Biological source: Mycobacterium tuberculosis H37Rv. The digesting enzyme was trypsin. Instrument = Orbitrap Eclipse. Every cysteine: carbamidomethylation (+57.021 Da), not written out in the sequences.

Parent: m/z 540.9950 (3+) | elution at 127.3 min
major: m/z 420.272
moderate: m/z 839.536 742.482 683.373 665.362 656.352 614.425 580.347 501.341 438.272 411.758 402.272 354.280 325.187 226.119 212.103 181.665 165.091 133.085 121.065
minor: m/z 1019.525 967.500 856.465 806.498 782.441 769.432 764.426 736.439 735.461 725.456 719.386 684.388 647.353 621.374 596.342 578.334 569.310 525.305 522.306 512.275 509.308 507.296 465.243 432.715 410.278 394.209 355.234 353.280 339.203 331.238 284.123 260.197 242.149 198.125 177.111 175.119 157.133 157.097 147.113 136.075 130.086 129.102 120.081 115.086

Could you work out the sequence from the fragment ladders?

The precursor, m/z 540.9950 with charge state 3+, has neutral mass 1619.963 Da.

The y series goes from the C-terminus, and its starting value is water plus a proton (19.018):
y1 147.113: +128.095 = K
y2 260.197: +113.084 = L/I
y3 331.238: +71.041 = A
y4 402.272: +71.034 = A
y5 501.341: +99.069 = V
y6 614.425: +113.084 = L/I
y7 742.482: +128.057 = Q
y8 839.536: +97.054 = P
From the last y ion to the intact peptide (MH+): 781.43 = a stretch of undetermined residues

b ladder as read from the N-terminus, with a proton (1.007) as the base:
b 325.187: +324.180 = a stretch of undetermined residues
b 438.272: +113.085 = L/I
b 525.305: +87.033 = S
b 596.342: +71.037 = A
b 683.373: +87.031 = S
b 782.441: +99.068 = V

From these steps alone: [gap 324.180]LSASVPQLVAALK. Mass does not tell L from I, so L stands for either.

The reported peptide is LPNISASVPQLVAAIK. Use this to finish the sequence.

324.180: LPN, 324.180 by calculation
The peptide's calculated mass is 1619.961 Da.

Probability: 0.99
Peak labels: 147.113 is y1 +K, 260.197 is y2 +I, 331.238 is y3 +A, 402.272 is y4 +A, 501.341 is y5 +V, 614.425 is y6 +L, 742.482 is y7 +Q, 839.536 is y8 +P, 420.272 is y8++, 325.187 is b3 +LPN, 438.272 is b4 +I, 525.305 is b5 +S, 596.342 is b6 +A, 683.373 is b7 +S, 782.441 is b8 +V, 129.102 is y1-H2O, 130.086 is y1-NH3, 725.456 is y7-NH3, 411.758 is y8-NH3++, 507.296 is b5-H2O, 578.334 is b6-H2O, 665.362 is b7-H2O, 764.426 is b8-H2O, 410.278 is a4, 198.125 is int. PQ-CO, 212.103 is int. PN, 226.119 is int. PQ, 242.149 is int. QL, 339.203 is int. PQL, 355.234 is int. LVAA, 509.308 is int. PQLVA, 580.347 is int. PQLVAA